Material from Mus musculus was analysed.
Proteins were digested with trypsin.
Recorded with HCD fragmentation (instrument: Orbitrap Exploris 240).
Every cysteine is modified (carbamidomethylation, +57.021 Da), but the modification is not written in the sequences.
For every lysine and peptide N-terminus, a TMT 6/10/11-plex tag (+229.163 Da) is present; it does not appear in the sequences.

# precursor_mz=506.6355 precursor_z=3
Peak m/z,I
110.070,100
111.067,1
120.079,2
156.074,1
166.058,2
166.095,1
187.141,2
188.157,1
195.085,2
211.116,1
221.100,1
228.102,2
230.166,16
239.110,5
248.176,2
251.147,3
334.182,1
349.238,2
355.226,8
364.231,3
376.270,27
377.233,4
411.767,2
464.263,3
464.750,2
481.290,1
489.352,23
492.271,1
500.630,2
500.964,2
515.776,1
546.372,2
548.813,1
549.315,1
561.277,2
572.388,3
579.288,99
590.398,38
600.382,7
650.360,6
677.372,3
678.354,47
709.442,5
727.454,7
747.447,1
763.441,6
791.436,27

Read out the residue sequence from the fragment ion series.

Charge 3+ and m/z 506.6355 put the neutral mass of the precursor at 1516.885 Da.

y ladder (C-terminus first), start = water + proton (19.018):
y1 376.270: +357.252 = K(+229.16)
y2 489.352: +113.082 = L/I
y3 590.398: +101.046 = T
y4 727.454: +137.056 = H
Taking the last y ion from MH+ leaves 790.44 = a gap that this step does not resolve

The b series is read from the N-terminus and starts from a proton (1.007):
b1 377.233: +376.226 = F with the terminal +229.16
b2 464.263: +87.030 = S
b3 579.288: +115.025 = D
b4 678.354: +99.066 = V
b5 791.436: +113.082 = L/I

It matches FSDVLHTIK, which is 1516.902 Da by calculation. The ladders do not distinguish L from I.

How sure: 99%
Peak labels: 110.070 -> H immonium, 120.079 -> F immonium, 211.116 -> internal HT-CO, 221.100 -> internal HT-H2O, 230.166 -> cleaved tag, 239.110 -> internal HT, 251.147 -> internal LH, 349.238 -> a1, 355.226 -> y4-H2O 2+, 364.231 -> y4 2+, 376.270 -> y1, 377.233 -> b1, 411.767 -> y5-H2O 2+, 464.263 -> b2, 464.750 -> b6 2+, 489.352 -> y2, 500.630 -> prec-H2O 3+, 500.964 -> prec-H2O 3+ M+1, 561.277 -> b3-H2O, 572.388 -> y3-H2O, 579.288 -> b3, 590.398 -> y3, 650.360 -> a4, 678.354 -> b4, 709.442 -> y4-H2O, 727.454 -> y4, 763.441 -> a5, 791.436 -> b5